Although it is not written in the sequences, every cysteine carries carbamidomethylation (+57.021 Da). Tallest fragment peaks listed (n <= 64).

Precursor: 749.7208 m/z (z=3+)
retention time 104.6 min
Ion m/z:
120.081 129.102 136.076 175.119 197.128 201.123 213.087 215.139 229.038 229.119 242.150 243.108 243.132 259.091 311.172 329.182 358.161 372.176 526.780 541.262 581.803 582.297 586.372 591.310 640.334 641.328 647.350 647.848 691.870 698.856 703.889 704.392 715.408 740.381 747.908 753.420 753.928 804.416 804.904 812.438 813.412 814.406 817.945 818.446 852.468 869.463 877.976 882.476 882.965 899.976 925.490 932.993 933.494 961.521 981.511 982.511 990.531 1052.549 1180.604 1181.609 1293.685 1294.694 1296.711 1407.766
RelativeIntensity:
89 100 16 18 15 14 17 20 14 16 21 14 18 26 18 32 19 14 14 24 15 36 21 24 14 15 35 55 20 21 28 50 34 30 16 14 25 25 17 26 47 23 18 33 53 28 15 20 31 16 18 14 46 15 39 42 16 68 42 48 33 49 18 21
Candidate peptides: {"QGGQLEEVILQAEHELNLAR": 0.90}
Elemental formula: C96H159N29O33; Theoretical neutral mass: 2246.1655 Da; Intensity explained: 44%; Backbone bonds with an ion: 13 of 19; Neutral mass: 2246.141 Da; Specificity: one end was not made by the enzyme; Order not shown by the fragments: Q1-G3, Q4-L5, L16-A19
Interpreted peaks: 1052.549 y9, 647.848 y11^2+i, 852.468 y7, 1294.694 y11+i, 1181.609 y10+i, 982.511 y8+i, 1180.604 y10, 981.511 y8, 582.297 y10-NH3^2, 647.350 y11^2, 715.408 y6, 818.446 y14^2+i, 1293.685 y11, 703.889 y12^2, 753.928 y13^2+i, 586.372 y5, 882.476 y15^2, 358.161 int. EEV, 175.119 y1, 817.945 y14^2, 581.803 y10-H2O^2, 753.420 y13^2, 526.780 y9^2, 372.176 int. LEE, 243.108 b3

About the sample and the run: The sample analysed here came from Homo sapiens. Sample conditions: material: frontal cortex; clinical group: Alzheimer's disease. Enzyme used for proteolysis: Lys-N. Data were collected with HCD fragmentation on Orbitrap Eclipse.